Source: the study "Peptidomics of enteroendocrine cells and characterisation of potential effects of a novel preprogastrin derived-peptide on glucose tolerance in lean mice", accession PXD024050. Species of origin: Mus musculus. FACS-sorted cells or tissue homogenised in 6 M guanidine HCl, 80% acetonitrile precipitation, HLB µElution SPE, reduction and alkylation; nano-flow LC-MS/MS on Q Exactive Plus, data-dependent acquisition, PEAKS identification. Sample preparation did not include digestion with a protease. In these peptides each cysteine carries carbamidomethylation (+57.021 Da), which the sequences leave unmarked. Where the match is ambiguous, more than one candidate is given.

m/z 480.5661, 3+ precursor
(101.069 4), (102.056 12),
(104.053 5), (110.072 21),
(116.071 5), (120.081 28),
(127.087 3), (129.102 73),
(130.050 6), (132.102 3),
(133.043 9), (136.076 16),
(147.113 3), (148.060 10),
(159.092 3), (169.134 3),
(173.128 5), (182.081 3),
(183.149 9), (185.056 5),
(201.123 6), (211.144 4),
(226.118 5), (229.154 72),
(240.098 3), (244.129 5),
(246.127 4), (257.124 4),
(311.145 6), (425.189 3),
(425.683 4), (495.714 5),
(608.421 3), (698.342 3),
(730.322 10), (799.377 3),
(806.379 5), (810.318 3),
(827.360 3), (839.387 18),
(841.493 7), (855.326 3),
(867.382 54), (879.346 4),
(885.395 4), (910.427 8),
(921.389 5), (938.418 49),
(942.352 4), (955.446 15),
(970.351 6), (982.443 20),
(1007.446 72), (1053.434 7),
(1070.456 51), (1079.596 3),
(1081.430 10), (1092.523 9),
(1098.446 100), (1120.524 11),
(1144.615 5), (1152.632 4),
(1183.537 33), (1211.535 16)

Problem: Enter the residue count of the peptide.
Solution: Its length is 12 residues.

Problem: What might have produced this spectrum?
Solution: KDLEEDHACIPI
Confidence: near certain

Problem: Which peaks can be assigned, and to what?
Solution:
102.056: imm E
110.072: imm H
132.102: y1
133.043: imm C(cam)
211.144: y2-H2O
226.118: b2-H2O
229.154: y2
244.129: b2
425.189: b7-H2O++
425.683: b7-NH3++
730.322: b6
839.387: a7
867.382: b7
910.427: a8
921.389: b8-NH3
938.418: b8
1070.456: a9
1081.430: b9-NH3
1098.446: b9
1183.537: a10
1211.535: b10

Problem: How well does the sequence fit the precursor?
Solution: Calculation gives m/z 480.5660, hence an error of +0.2 ppm.

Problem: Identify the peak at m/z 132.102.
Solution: At m/z 132.102: y1, corresponding to the last residue (I), charge 1+.

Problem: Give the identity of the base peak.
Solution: The ion observed at m/z 1098.446 is b9. It represents the first 9 residues (KDLEEDHAC), charge 1+.